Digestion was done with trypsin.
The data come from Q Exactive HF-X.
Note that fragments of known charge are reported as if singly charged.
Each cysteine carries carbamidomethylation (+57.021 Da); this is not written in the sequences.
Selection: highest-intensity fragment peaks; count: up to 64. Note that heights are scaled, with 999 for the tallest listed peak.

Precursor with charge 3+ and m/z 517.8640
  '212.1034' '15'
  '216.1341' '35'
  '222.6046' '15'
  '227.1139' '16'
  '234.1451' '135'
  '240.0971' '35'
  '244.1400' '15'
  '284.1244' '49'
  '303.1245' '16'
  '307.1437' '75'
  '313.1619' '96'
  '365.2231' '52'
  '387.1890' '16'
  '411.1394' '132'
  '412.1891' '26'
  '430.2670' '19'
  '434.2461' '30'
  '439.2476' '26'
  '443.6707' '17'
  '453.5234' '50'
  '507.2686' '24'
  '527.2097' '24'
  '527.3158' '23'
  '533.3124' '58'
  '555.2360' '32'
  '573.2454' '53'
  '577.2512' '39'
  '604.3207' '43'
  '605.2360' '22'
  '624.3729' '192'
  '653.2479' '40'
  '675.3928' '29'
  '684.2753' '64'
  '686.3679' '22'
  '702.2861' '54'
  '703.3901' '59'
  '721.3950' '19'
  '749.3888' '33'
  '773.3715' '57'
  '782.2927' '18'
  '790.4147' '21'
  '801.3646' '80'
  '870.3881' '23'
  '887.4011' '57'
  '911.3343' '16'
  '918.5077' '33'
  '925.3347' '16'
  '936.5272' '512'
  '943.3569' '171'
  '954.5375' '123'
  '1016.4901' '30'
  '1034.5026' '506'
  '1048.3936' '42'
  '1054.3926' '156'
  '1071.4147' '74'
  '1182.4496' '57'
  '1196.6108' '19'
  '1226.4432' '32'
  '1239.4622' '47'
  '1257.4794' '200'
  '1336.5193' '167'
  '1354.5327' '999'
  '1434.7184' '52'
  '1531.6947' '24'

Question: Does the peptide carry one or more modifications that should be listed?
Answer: Yes, it is modified: phosphorylation on S7.

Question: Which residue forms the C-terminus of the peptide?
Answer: Lysine, i.e. K.

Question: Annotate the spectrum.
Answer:
- y2, 307.1437
- y3++, 222.6046
- y4, 573.2454
- y5, 702.2861
- y4-H2O, 555.2360
- y5-H2O, 684.2753
- y7-H3PO4++, 443.6707
- y8-H3PO4, 943.3569
- y9-H3PO4, 1071.4147
- y11-H3PO4, 1257.4794
- y12-H3PO4, 1354.5327
- int PGE, 284.1244

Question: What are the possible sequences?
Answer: VPGEQGS(+79.97)DEEHCK (confidence 0.99)